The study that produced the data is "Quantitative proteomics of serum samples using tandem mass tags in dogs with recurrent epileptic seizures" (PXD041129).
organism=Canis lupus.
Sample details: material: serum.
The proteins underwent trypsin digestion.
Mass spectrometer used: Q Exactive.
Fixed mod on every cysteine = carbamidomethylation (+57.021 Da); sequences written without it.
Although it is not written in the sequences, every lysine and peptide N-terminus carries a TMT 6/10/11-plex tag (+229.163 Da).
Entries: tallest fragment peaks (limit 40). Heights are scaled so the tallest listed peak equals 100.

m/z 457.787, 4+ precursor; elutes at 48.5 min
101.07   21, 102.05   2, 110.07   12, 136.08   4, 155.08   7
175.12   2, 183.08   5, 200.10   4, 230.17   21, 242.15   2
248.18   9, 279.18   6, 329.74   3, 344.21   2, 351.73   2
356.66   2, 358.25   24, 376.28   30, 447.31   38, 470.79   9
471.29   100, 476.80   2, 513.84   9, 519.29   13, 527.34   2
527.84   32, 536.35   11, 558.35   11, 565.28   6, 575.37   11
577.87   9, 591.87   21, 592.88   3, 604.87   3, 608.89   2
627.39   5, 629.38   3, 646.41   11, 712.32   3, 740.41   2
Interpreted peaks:
376.28 → y1
447.31 → y2
575.37 → y3
646.41 → y4
329.74 → b2^2
358.25 → b3^2
471.29 → b5^2
527.84 → b6^2
591.87 → b7^2
627.39 → b8^2
558.35 → y3-NH3
629.38 → y4-NH3
155.08 → int. GP
200.10 → int. QA
242.15 → int. LQ
101.07 → imm. Q
102.05 → imm. E
230.17 → tag ion
What it could be:
1) AKGPELQAQAK, probability 99%
PTMs: only the fixed ones
Calculated mass: 1827.1187 Da
Explained intensity: 75%
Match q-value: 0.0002
From protein: Apolipoprotein A-II (APOA2, E2RAK7)
Residues: 52-62
Organism: Canis lupus
Observed mass: 1827.119 Da